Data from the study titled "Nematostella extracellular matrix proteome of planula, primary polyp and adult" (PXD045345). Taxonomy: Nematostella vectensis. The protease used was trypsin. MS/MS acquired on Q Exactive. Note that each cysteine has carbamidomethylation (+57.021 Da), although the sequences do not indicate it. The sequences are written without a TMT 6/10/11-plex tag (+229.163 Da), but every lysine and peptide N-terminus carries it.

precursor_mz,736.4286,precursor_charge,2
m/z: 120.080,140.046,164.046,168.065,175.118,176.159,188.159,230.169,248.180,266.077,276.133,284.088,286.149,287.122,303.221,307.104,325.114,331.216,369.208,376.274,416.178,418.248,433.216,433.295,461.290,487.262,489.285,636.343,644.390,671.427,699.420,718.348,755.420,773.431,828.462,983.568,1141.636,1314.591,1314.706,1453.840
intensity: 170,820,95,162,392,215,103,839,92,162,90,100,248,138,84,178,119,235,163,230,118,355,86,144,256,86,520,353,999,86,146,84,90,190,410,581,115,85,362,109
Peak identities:
whole tag 230.169
a1 303.221
b1 331.216
internal-SAPI 369.208
y1 376.274
b2 418.248
y2 433.295
a3 461.290
b3 489.285
y4 644.390
a5 671.427
b5 699.420
y5-H2O 755.420
y5 773.431
b6 828.462
y7 983.568
y9 1141.636
Candidate: TSAPIEPNGK
Certainty: 0.99
PTMs: only the fixed ones | Molecular formula: C59[13C]8H112N14[15N]2O20 | Theoretical neutral mass: 1470.8448 Da | Mass error: -1.5 ppm | Bonds covered: 7 of 9 | Precursor neutral mass: 1470.843 Da | Residues whose order the peaks leave open: P4-I5, P7-N8